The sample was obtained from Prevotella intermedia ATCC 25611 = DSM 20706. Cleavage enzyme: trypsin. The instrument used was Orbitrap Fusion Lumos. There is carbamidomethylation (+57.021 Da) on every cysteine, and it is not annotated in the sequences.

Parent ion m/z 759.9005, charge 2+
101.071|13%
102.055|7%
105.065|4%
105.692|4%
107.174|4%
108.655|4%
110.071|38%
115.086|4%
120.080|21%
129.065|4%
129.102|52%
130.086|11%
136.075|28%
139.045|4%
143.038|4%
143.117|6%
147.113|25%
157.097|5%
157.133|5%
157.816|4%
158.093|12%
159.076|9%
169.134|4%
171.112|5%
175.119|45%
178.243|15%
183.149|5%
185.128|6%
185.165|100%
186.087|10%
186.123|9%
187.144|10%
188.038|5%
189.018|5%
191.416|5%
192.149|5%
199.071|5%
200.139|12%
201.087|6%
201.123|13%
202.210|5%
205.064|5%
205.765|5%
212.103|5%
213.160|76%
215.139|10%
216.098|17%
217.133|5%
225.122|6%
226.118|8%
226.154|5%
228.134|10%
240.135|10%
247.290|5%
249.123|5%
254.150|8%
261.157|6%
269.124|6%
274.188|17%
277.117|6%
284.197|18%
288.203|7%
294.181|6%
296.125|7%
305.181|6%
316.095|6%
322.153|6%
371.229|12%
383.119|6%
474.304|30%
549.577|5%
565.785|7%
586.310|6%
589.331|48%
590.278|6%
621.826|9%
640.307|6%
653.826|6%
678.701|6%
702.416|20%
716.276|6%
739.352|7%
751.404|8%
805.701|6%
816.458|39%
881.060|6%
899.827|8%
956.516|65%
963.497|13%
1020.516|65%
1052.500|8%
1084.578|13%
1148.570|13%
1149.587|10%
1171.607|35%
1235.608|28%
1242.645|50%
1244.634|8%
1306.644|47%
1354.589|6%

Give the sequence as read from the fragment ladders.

Since the precursor at m/z 759.9005 has charge 2+, its neutral mass is 1517.786 Da.

y-ion ladder, read starting at the C-terminus, from H2O plus a proton (19.018):
y1 175.119: +156.101 = R
y2 274.188: +99.069 = V
y4 474.304: +200.116 = a gap consistent with L/I + S, or T + V
y5 589.331: +115.027 = D
y6 702.416: +113.085 = L/I
y7 816.458: +114.042 = N
y8 963.497: +147.039 = M(+15.99)
y9 1020.516: +57.019 = G
y10 1148.570: +128.054 = Q
y11 1235.608: +87.038 = S
y12 1306.644: +71.036 = A
From the end of the y ladder to the whole peptide (MH+): 212.15 = a gap consistent with L/I + V

b series, read from the N-terminus, beginning at a proton (1.007):
b2 213.160: +212.153 = a gap consistent with L/I + V
b3 284.197: +71.037 = A
b4 371.229: +87.032 = S

So far the sequence reads <212.153>ASQGM[Oxidation]NLD<200.116>VR, with masses in place of the unread parts. Read L as L or I.

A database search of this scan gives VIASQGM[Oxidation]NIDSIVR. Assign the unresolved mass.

VI weighs 212.152, for the gap of 212.153.
SI weighs 200.116, for the gap of 200.116.
Whole peptide: calculated 1517.787 Da, measured 1517.786.

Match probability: 99%
Peak annotations: immonium Q at 101.071, int IA-28 at 157.133, y1-17 at 158.093, int AS at 159.076, y1 at 175.119, int IA at 185.128, a2 at 185.165, int QG at 186.087, int NI-28 at 200.139, int SI at 201.123, int GM[Oxidation] at 205.064, b2 at 213.160, int SQ at 216.098, int NI at 228.134, y2 at 274.188, b3 at 284.197, b4 at 371.229, y4 at 474.304, y10-18^2 at 565.785, y5 at 589.331, y12-64^2 at 621.826, y12^2 at 653.826, y6 at 702.416, y7 at 816.458, y9-64 at 956.516, y8 at 963.497, y9 at 1020.516, y10-64 at 1084.578, y10 at 1148.570, y11-64 at 1171.607, y11 at 1235.608, y12-64 at 1242.645, y12 at 1306.644